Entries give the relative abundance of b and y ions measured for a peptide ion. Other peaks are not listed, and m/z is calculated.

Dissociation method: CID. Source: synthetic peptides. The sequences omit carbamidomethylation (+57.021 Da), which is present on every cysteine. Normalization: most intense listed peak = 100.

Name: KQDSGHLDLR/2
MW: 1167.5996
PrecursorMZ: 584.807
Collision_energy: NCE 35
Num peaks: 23
175.119 7 y1
257.161 4 b2
288.203 86 y2
327.154 2 b6++
327.190 2 y5++
372.188 21 b3
399.217 6 y7++
403.230 4 y3
441.209 4 b8++
459.220 1 b4
497.751 4 b9++
516.241 7 b5
516.314 7 y4
520.760 41 y9++
653.300 6 b6
653.373 6 y5
710.394 3 y6
766.384 6 b7
797.426 36 y7
881.411 100 b8
912.453 17 y8
994.495 9 b9
1040.512 16 y9

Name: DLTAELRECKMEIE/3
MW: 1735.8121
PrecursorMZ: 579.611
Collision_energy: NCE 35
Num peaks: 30
229.118 8 b2
261.145 7 y2
325.165 1 y5++
330.166 4 b3
390.187 2 y3
400.219 2 b7++
401.203 3 b4
405.180 8 y6++
464.740 9 b8++
521.228 37 y4
530.246 20 b5
547.752 12 y8++
604.294 11 y9++
643.330 4 b6
649.323 2 y5
668.815 10 y10++
674.323 5 b11++
704.334 34 y11++
738.845 16 b12++
754.858 100 y12++
795.387 76 b13++
799.431 2 b7
809.353 2 y6
811.400 4 y13++
928.473 1 b8
938.396 1 y7
1088.504 1 b9
1094.497 1 y8
1347.640 1 b11
1476.682 1 b12

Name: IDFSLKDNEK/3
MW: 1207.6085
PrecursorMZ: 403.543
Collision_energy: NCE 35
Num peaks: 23
138.581 1 y2++
147.113 1 y1
229.118 6 b2
253.116 1 y4++
276.155 1 y2
373.706 1 y6++
376.187 1 b3
390.198 1 y3
410.216 1 b7++
417.222 3 y7++
463.219 1 b4
467.237 1 b8++
490.756 57 y8++
505.225 1 y4
531.759 1 b9++
548.269 100 y9++
576.303 1 b5
633.320 1 y5
704.398 1 b6
746.404 1 y6
819.425 1 b7
833.436 1 y7
933.468 1 b8

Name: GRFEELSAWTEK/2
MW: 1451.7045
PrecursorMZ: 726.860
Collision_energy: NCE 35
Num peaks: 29
214.130 3 b2
276.155 13 y2
361.179 4 y6++
361.198 4 b3
366.687 1 b6++
377.203 49 y3
410.203 1 b7++
445.722 1 b8++
482.243 1 y8++
490.241 28 b4
538.762 6 b9++
563.282 35 y4
589.285 6 b10++
619.283 55 b5
620.298 15 y10++
634.320 23 y5
653.807 19 b11++
698.349 12 y11++
721.352 12 y6
732.367 11 b6
819.400 27 b7
834.436 33 y7
890.437 94 b8
963.478 28 y8
1076.516 100 b9
1092.521 9 y9
1177.564 51 b10
1239.589 20 y10
1306.606 74 b11

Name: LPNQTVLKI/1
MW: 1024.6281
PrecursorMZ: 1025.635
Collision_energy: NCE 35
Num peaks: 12
325.187 1 b3
373.281 1 y3
453.246 11 b4
472.349 2 y4
554.293 10 b5
573.397 6 y5
653.362 60 b6
701.456 11 y6
766.446 47 b7
815.499 28 y7
894.541 100 b8
912.551 29 y8

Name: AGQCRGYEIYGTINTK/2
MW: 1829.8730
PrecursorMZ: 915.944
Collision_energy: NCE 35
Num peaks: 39
257.124 1 b3
362.203 23 y3
417.155 5 b4
455.256 1 y8++
461.695 1 b8++
475.287 13 y4
518.237 4 b9++
573.256 11 b5
576.335 10 y5
599.769 6 b10++
601.309 1 y10++
628.280 3 b11++
630.278 5 b6
633.357 41 y6
678.804 9 b12++
707.870 1 y12++
735.346 3 b13++
787.885 4 y13++
792.367 4 b14++
793.341 22 b7
796.420 60 y7
842.891 15 b15++
851.914 6 y14++
880.425 6 y15++
909.504 16 y8
922.384 64 b8
1035.468 100 b9
1038.547 12 y9
1198.531 89 b10
1201.610 5 y10
1255.552 26 b11
1258.631 15 y11
1356.600 32 b12
1414.733 1 y12
1469.684 67 b13
1574.763 1 y13
1583.727 24 b14
1684.775 6 b15
1702.822 4 y14